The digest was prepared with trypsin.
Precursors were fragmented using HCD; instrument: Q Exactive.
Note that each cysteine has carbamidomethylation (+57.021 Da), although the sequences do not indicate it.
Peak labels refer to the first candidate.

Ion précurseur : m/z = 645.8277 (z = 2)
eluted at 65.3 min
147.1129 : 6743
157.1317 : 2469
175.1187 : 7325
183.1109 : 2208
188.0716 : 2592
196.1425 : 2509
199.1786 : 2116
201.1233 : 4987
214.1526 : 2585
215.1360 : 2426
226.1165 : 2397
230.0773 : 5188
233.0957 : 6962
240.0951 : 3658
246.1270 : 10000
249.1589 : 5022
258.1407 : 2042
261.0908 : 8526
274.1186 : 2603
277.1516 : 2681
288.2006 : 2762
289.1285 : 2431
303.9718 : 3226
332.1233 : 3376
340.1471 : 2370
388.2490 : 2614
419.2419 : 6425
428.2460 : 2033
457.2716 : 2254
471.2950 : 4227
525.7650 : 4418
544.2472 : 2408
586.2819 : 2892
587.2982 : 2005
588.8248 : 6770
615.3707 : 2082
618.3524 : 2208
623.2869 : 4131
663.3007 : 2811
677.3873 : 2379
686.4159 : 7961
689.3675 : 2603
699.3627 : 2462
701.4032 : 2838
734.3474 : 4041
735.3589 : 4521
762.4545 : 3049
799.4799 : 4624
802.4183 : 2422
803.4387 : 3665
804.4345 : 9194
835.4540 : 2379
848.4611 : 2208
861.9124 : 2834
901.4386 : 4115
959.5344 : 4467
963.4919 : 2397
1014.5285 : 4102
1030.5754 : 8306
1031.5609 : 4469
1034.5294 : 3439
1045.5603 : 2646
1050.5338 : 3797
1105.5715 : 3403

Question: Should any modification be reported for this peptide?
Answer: No reportable modification.

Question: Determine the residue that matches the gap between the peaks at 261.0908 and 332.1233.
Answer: Spacing 71.0325 -> alanine (A), residue mass 71.0371.

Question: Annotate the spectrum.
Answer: 147.1129 (y1), 233.0957 (a2), 258.1407 (y2-NH3), 261.0908 (b2), 332.1233 (b3), 388.2490 (y3), 615.3707 (y5), 686.4159 (y6), 959.5344 (y8), 1030.5754 (y9)

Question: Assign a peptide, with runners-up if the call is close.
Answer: MEACLAQVLQK
Confidence: high
Also possible: none

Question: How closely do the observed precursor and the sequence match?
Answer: That is an error of -4.9 ppm, since the calculated m/z is 645.8309.

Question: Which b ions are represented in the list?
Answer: b2 and b3.

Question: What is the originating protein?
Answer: CLIP-associating protein 1 (CLASP1, G3N2Y5), residues 5 to 15.

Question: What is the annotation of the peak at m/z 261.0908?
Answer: You are looking at b2 at m/z 261.0908, which corresponds to the first 2 residues (ME), charge 1+.